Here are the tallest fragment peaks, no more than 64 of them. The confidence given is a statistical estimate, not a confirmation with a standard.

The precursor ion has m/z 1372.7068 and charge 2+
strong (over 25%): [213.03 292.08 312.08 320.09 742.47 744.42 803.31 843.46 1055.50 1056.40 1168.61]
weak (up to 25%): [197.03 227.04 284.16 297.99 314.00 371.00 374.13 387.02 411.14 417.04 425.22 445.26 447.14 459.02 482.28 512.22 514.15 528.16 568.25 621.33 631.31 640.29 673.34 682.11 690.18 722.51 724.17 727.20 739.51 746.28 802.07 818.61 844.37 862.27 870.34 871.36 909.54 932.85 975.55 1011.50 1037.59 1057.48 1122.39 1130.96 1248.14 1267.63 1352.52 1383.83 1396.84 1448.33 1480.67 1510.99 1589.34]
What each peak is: {"374.13": "y4", "445.26": "y5 +A", "742.47": "y8 +PAE", "843.46": "y9 +T", "1055.50": "y11 +PD", "1168.61": "y12 +I", "1267.63": "y13 +V", "1396.84": "y14 +E", "320.09": "b2 +[Carbamidomethyl]-DF", "417.04": "b3 +P", "631.31": "b5 +DV", "744.42": "b6 +L", "1122.39": "b10", "1037.59": "y11-H2O", "514.15": "b4-H2O", "870.34": "b8-H2O", "292.08": "a2", "844.37": "y9+i", "1056.40": "y11+i"}
Proposed sequence: [Carbamidomethyl]-DFPDVLSGAYIIEVIPDTPAEAGGLK
Conf.: 50%
Alternative assignments: [Carbamidomethyl]-DFPDVISGAYIIEVIPDTPAEAGGLK, probability 15%; D[Carbamidomethyl]FPDVLSGAYIIEVIPDTPAEAGGLK, probability 5%
Precursor neutral mass: 2743.399 Da

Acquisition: Protease used: trypsin. Fragmentation was done with HCD. Fragment tolerance: 0.5 m/z.